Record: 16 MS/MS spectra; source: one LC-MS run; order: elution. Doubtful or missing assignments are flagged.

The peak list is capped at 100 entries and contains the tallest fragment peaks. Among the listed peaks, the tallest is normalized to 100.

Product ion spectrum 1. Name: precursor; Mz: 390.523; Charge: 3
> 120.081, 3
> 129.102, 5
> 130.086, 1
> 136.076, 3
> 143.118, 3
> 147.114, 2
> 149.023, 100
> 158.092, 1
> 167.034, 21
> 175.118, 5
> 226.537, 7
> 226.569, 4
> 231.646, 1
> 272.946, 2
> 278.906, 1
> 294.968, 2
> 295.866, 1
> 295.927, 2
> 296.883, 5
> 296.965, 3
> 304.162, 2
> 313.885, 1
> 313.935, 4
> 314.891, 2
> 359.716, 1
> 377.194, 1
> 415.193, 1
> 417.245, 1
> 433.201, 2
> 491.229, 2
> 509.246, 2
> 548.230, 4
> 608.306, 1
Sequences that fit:
1. GGHGISLDEER - very likely, 90%
Fragment assignments: {"158.09": "y1-NH3", "175.12": "y1", "304.16": "y2", "415.19": "y3-H2O", "433.20": "y3", "491.23": "b6-H2O", "509.25": "b6", "548.23": "y4"}

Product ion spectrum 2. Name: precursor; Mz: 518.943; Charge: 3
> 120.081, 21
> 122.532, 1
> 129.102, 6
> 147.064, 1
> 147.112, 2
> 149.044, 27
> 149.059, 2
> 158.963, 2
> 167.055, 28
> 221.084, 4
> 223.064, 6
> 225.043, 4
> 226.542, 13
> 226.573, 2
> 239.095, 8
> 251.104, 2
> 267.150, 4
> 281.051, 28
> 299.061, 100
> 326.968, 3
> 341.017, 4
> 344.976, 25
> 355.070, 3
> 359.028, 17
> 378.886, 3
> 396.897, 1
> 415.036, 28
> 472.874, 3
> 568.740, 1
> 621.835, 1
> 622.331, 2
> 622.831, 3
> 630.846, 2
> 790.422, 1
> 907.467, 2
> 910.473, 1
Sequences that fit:
1. FFQTQIEKEKEK - likely, 70%
Fragment assignments: {"120.08": "F immonium", "129.10": "y1-H2O", "147.11": "y1", "267.15": "y4²⁺", "621.84": "y10-H2O²⁺", "622.33": "y10-NH3²⁺", "622.83": "y10-NH3²⁺ isotope", "630.85": "y10²⁺", "790.42": "y6"}

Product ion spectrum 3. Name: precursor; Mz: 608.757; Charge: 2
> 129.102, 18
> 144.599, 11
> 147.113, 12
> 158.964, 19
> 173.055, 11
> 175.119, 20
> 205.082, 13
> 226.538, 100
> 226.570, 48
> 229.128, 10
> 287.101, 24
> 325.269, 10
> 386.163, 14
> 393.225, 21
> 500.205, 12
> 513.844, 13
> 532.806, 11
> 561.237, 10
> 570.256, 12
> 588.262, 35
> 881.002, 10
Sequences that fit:
1. DGNVDQPGTQDA - very likely, 90%
Fragment assignments: {"173.06": "b2", "205.08": "y2", "287.10": "b3", "386.16": "b4", "570.26": "y6-H2O", "588.26": "y6"}

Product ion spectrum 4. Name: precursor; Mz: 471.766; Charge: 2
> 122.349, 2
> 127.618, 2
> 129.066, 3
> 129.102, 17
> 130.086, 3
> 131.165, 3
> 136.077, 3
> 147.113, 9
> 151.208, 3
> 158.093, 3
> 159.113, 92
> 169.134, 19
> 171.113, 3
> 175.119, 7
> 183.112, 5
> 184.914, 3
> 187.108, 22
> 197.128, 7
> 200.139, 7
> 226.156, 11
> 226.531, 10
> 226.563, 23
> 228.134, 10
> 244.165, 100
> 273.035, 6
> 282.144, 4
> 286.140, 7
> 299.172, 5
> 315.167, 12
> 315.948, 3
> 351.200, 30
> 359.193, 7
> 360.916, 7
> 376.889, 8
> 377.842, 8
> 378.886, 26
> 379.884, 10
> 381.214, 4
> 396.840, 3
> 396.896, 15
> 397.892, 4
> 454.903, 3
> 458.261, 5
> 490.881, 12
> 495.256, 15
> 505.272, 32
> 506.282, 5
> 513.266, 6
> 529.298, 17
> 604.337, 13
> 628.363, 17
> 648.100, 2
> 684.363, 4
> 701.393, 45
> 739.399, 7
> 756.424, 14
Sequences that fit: no reliable match

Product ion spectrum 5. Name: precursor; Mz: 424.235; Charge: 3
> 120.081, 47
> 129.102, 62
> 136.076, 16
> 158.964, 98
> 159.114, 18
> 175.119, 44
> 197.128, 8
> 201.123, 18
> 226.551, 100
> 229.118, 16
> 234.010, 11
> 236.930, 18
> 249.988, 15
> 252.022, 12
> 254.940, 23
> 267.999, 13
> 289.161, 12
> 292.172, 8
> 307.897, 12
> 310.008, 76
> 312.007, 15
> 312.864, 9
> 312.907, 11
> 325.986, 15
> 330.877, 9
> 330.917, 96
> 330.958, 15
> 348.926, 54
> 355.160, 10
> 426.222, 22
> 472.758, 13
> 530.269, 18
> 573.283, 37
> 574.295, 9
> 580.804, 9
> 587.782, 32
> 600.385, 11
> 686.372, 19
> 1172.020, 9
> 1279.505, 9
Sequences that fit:
1. EKDLVLFHNR - likely, 80%
Fragment assignments: {"120.08": "F immonium", "175.12": "y1", "289.16": "y2", "355.16": "b3-H2O", "426.22": "y3", "573.28": "y4", "686.37": "y5"}

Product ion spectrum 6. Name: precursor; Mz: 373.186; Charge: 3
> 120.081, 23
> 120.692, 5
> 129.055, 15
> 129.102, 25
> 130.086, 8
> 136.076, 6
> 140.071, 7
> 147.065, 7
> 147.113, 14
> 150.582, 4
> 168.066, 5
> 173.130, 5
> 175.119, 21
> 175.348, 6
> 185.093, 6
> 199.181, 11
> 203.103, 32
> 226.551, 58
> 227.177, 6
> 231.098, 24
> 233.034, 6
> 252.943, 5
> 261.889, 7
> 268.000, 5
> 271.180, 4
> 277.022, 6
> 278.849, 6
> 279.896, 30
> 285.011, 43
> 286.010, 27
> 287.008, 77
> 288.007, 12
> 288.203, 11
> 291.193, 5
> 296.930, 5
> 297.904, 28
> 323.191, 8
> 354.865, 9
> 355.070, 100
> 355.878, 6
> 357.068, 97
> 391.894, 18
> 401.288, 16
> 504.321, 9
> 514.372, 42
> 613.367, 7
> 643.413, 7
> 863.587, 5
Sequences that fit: unassigned

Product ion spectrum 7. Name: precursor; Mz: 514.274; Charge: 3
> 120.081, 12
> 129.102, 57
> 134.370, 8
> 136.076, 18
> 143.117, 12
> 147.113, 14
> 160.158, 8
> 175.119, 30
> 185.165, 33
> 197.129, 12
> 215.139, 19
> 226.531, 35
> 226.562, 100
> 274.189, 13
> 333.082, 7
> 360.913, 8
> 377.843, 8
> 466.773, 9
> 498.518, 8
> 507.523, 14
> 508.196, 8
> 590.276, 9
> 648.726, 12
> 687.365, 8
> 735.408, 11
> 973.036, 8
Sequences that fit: unknown

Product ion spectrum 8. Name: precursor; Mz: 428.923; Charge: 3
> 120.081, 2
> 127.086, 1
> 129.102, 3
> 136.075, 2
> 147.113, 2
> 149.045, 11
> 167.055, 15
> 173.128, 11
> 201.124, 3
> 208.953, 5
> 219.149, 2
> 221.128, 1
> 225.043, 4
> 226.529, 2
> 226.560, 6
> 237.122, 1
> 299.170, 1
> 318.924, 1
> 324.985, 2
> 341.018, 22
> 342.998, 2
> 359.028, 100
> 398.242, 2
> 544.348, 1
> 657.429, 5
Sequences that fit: unidentified

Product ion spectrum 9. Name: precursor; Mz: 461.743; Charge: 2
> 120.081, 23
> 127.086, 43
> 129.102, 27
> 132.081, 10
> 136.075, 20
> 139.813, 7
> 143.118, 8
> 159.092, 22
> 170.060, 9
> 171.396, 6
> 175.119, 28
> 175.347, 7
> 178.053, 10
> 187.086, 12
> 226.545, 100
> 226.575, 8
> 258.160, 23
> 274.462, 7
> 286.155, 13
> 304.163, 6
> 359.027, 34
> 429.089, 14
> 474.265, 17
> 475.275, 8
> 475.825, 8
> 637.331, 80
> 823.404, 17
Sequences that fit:
1. VWYAVER - very likely, 90%
Fragment assignments: {"136.08": "Y immonium", "159.09": "W immonium", "175.12": "y1", "258.16": "a2", "286.16": "b2", "304.16": "y2", "474.27": "y4", "637.33": "y5", "823.40": "y6"}

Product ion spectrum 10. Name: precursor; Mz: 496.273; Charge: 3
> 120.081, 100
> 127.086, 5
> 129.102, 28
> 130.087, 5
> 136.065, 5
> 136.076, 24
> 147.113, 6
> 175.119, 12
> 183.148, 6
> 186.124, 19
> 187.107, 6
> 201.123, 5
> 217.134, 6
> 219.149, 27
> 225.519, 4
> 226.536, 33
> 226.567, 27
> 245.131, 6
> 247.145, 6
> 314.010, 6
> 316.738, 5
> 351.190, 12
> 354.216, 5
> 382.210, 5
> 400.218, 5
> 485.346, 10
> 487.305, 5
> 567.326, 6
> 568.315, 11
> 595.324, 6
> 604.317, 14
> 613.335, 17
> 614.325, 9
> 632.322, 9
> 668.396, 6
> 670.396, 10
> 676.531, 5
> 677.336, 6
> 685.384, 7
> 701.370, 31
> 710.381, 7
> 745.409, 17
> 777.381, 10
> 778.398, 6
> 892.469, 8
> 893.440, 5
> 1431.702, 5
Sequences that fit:
1. KQDLTVTPGSWVR - likely, 80%
Fragment assignments: {"175.12": "y1", "351.19": "y6²⁺", "604.32": "y5", "685.38": "b6", "701.37": "y6"}

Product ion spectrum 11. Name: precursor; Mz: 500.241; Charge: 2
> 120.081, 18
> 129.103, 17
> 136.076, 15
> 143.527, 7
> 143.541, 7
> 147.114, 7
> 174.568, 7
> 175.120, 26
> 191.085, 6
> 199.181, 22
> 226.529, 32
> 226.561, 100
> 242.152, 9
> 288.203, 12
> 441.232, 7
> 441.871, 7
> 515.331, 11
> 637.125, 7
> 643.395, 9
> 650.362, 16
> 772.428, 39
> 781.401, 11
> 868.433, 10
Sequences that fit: unknown

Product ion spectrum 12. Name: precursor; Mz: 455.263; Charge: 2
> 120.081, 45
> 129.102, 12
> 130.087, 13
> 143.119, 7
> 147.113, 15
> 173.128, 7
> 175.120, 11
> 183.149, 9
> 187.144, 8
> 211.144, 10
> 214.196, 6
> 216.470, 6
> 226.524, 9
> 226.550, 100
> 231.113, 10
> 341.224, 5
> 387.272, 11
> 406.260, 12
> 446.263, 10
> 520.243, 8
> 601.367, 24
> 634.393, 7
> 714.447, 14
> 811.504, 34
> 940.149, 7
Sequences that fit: no confident match

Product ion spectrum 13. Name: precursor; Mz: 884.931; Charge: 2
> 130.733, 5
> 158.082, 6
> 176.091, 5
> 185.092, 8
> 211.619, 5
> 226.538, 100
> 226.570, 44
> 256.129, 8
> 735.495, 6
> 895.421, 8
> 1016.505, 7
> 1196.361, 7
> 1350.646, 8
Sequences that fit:
1. SPAYGATDLWGSSTLSR - toss-up, 60%
Fragment assignments: {"185.09": "b2", "256.13": "b3", "1350.65": "y13"}

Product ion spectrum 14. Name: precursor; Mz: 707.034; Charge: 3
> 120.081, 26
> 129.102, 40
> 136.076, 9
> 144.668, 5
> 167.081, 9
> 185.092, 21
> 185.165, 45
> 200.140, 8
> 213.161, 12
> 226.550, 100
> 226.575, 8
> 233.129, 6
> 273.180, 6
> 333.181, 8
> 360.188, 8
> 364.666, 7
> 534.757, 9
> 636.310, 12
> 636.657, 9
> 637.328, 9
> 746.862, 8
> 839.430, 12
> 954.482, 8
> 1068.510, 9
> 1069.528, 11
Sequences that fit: unidentified

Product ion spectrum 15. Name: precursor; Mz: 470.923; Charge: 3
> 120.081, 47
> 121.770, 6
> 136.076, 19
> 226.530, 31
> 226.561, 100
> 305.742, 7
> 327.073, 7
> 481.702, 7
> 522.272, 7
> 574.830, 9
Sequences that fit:
1. FDLRPFLYPSR - toss-up, 60%
Fragment assignments: {"120.08": "F immonium", "136.08": "Y immonium", "522.27": "y4", "574.83": "y9²⁺"}

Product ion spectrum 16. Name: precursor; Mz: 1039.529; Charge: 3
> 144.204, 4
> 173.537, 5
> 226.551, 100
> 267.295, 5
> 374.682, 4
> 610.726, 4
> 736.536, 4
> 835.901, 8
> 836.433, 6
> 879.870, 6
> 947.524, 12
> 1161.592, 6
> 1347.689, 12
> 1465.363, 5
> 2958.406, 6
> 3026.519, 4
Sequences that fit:
1. GKNAGPTGSVLM[Oxidation]IDANQVWDVPQAIEYVK - toss-up, 60%
Fragment assignments: {"835.90": "b17²⁺", "836.43": "y14-NH3²⁺", "947.52": "y8", "1161.59": "y10", "1347.69": "y11"}

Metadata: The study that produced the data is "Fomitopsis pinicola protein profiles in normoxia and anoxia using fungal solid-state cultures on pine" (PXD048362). Sample origin: Fomitopsis pinicola. The protease here was trypsin. MS used: Orbitrap Exploris 480.